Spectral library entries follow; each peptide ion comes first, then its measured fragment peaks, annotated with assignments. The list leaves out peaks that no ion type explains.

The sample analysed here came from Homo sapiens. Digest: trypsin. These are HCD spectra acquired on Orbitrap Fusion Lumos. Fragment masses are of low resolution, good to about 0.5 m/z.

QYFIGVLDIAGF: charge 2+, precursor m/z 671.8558
(120.15) 86 "immonium F"
(166.01) 100 "y1"
(223.12) 71 "y2"
(264.21) 14 "a2"
(291.99) 20 "b2"
(294.16) 18 "y3"
(422.10) 15 "b3-17"
(439.11) 36 "b3"
(552.19) 17 "b4"
(609.32) 43 "b5"
(635.36) 33 "y6"
(690.24) 20 "b6-18"
(691.32) 21 "b6-17"
(708.28) 33 "b6"
(791.25) 19 "y8"
(904.42) 16 "y9"
(936.44) 49 "b8"
How sure: 0.99

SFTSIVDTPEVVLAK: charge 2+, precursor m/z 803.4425
(147.09) 8 "y1"
(201.06) 12 "y2-17"
(207.15) 48 "a2"
(218.11) 9 "y2"
(235.15) 51 "b2"
(318.08) 21 "b3-18"
(331.16) 15 "y3"
(336.15) 16 "b3"
(405.15) 42 "b4-18"
(406.16) 10 "b4-18 13C"
(423.16) 10 "b4"
(430.26) 20 "y4"
(508.17) 12 "a5"
(518.20) 21 "b5-18"
(519.19) 10 "b5-18 13C"
(529.30) 9 "y5"
(755.38) 38 "y7"
(756.40) 14 "y7 13C"
(856.46) 33 "y8"
(857.50) 10 "y8 13C"
(971.44) 64 "y9"
(972.52) 28 "y9 13C"
(1070.55) 100 "y10"
(1071.53) 59 "y10 13C"
(1183.55) 22 "y11"
(1184.64) 12 "y11 13C"
(1270.64) 20 "y12"
(1271.65) 15 "y12 13C"
(1371.70) 10 "y13"
(1372.59) 8 "y13 13C"
How sure: 0.99